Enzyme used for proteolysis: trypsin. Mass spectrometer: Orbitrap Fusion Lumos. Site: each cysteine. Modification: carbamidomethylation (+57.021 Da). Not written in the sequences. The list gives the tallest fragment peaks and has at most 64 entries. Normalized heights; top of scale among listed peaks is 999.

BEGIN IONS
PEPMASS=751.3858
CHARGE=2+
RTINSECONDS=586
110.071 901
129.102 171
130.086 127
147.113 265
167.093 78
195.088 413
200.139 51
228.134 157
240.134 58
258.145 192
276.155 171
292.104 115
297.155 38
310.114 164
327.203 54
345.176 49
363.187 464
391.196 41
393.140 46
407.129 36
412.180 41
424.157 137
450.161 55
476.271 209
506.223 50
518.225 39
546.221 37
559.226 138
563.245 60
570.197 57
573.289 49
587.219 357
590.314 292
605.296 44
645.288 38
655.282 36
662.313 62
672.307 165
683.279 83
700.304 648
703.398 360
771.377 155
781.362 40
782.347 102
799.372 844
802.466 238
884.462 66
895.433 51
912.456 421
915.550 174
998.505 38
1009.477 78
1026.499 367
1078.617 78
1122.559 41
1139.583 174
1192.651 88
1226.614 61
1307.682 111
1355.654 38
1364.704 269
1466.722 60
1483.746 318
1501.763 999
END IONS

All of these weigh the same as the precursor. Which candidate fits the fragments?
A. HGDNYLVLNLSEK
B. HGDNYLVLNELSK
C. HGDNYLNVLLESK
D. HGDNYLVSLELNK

Answer: A

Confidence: 99%
Fragment annotation: precursor+ (1501.76), Imm-H (110.07), b7+ (799.37), b6+ (700.30), y3+ (363.19), b8+ (912.46), b2+ (195.09), b9+ (1026.50), y6+ (703.40), b5+ (587.22), y5+ (590.31), y12+ (1364.70), y1+ (147.11), y7+ (802.47), y4+ (476.27), y2-H2O+ (258.15), y8+ (915.55), b10+ (1139.58), y1-H2O+ (129.10), y2+ (276.16), a6+ (672.31), b3+ (310.11), LN internal (228.13), a7+ (771.38), a5+ (559.23), b4+ (424.16), y1-NH3+ (130.09), b3-H2O+ (292.10), y11+ (1307.68), b7-NH3+ (782.35), y10+ (1192.65), b6-NH3+ (683.28), a2+ (167.09), y9+ (1078.62), b9-NH3+ (1009.48), a8+ (884.46), b11+ (1226.61), b5-NH3+ (570.20), GDNY internal (450.16), VLN internal (327.20), LN-CO internal (200.14), b8-NH3+ (895.43), DNYL internal (506.22), y5-NH3+ (573.29), y3-H2O+ (345.18), DNY internal (393.14), b11-NH3++ (605.30), b10-NH3+ (1122.56), NYL internal (391.20), b7-H2O+ (781.36), a9+ (998.51), b12+ (1355.65), b4-NH3+ (407.13)